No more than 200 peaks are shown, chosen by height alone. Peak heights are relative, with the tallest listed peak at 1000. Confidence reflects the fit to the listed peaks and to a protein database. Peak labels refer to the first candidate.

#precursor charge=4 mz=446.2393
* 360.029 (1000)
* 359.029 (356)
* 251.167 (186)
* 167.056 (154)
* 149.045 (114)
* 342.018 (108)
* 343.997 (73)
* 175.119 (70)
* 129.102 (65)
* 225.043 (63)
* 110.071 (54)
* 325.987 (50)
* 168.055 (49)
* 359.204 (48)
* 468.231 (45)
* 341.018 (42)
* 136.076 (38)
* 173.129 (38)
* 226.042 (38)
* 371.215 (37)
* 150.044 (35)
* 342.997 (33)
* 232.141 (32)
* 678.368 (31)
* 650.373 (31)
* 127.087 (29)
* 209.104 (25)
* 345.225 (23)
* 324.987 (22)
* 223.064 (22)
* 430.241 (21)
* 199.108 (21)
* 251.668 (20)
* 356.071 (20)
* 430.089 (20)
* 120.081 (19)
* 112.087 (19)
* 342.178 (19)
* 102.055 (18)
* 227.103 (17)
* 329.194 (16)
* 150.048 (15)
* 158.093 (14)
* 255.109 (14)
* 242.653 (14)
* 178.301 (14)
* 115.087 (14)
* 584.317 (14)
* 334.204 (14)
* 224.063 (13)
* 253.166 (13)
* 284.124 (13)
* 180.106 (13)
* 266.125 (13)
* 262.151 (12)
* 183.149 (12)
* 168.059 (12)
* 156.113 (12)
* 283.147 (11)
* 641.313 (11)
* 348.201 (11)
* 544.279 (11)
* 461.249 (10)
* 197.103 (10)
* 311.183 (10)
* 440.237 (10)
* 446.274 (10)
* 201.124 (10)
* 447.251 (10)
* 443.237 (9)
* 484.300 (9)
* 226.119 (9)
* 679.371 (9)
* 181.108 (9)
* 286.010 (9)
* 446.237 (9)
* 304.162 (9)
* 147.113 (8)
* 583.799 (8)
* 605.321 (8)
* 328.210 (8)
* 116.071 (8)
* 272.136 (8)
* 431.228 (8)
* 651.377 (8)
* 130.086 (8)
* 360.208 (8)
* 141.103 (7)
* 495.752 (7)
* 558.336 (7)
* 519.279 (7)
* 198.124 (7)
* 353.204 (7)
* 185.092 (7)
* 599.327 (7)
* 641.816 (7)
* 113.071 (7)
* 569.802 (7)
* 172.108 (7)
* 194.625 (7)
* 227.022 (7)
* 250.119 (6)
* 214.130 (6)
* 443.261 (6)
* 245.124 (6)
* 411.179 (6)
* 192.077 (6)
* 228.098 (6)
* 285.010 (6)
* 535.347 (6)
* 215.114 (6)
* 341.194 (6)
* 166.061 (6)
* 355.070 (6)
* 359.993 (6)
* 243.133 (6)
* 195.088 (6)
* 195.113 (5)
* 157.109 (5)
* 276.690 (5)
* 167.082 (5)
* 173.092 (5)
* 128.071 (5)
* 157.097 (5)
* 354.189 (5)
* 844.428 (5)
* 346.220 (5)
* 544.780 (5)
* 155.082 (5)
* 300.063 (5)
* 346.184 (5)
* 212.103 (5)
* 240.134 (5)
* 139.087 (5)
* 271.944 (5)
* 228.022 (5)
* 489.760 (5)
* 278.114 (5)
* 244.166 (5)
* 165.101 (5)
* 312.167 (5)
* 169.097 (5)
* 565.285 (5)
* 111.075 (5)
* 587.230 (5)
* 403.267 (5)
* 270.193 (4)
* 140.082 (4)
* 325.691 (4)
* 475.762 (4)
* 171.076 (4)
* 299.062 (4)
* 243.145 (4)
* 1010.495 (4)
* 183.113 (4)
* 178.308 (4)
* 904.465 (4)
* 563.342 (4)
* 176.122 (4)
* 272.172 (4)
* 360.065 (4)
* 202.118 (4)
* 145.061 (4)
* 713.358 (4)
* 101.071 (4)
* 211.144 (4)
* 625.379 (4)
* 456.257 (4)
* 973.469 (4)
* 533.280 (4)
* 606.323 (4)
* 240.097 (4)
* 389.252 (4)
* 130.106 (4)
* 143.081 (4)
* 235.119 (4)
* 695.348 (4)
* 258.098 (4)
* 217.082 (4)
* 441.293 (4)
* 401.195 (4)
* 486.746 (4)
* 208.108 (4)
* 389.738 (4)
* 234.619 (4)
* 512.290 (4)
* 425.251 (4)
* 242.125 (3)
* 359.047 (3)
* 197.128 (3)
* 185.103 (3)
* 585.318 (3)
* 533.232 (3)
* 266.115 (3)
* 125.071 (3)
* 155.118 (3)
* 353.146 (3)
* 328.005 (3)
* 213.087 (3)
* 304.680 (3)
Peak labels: y1 = 175.119; y2 = 232.141; y3²⁺ = 194.625; y3³⁺ = 130.086; y4²⁺ = 251.167; y6²⁺ = 359.204; y8²⁺ = 431.228; y9²⁺ = 495.752; y10²⁺ = 544.279; b2 = 272.136; b4²⁺ = 243.133; b6²⁺ = 348.201; b8²⁺ = 461.249; b9²⁺ = 489.760; b10²⁺ = 533.280; b11²⁺ = 583.799; b12²⁺ = 641.313; y1-H2O = 157.109; y1-NH3 = 158.093; y2-H2O = 214.130; y2-NH3 = 215.114; y3-NH3 = 371.215; y4-NH3 = 484.300; y4-NH3²⁺ = 242.653; y5-NH3 = 599.327; y8-NH3 = 844.428; y9-NH3 = 973.469; y9-H2O²⁺ = 486.746; b2-NH3 = 255.109; b4-NH3 = 468.231; b4-NH3²⁺ = 234.619; b5-NH3 = 565.285; b5-NH3²⁺ = 283.147; b6-NH3 = 678.368; b8-NH3 = 904.465; p⁴⁺ = 446.237; Imm-E = 102.055; Imm-R-NH3 = 112.087; y1 13C = 176.122; y4²⁺ 13C = 251.668; y10²⁺ 13C = 544.780; b12²⁺ 13C = 641.816; b6-NH3 13C = 679.371
Proposed peptide: DRGRPLPEGSTDIRGR
Est. probability: 90%
Alternatives: -
Chemical formula: C72H124N28O25; Monoisotopic mass: 1780.9292 Da; Precursor mass error: -0.6 ppm; Source protein: Basement membrane-specific heparan sulfate proteoglycan core protein-like (O3P69_003489, A0AAW0UHW4); Location: 1674-1689; Taxon: Scylla paramamosain; Precursor neutral mass: 1780.928 Da; Order taken from the database: D1-R2, G3-R4, P5-L6

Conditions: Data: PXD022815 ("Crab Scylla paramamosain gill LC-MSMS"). The sample was obtained from Scylla paramamosain. The sample was digested using trypsin. Fragment spectra were generated by HCD and measured on Orbitrap Fusion Lumos.